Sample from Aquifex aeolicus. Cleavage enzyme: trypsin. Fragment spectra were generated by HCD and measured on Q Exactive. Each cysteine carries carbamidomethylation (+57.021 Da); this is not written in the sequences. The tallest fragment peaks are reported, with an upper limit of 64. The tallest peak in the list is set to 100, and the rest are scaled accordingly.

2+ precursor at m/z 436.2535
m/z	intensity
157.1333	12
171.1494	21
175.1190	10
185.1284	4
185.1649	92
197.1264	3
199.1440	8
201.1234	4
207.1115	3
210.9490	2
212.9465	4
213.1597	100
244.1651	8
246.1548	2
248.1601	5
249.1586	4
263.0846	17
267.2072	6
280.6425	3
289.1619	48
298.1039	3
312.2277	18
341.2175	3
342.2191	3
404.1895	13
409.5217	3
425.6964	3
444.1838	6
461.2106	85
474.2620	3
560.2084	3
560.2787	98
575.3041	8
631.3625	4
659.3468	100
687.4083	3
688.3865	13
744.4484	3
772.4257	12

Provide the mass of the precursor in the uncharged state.
Computed: 870.492 Da. Method: (m/z − 1.00728) × 2.

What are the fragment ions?
y1 (175.12), y3 (289.16), y4 (404.19), y5 (461.21), y6 (560.28), y6++ (280.64), y7 (659.35), y8 (772.43), b2 (213.16), b3 (312.23), y5-NH3 (444.18), a2 (185.16), int(VV-CO) (171.15), int(VV) (199.14)

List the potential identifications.
- VLVVGN(deam)GGR: confident, 99%

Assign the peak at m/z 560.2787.
The peak at m/z 560.2787 is the ion y6, which here means the last 6 residues (VGNGGR), charge 1+.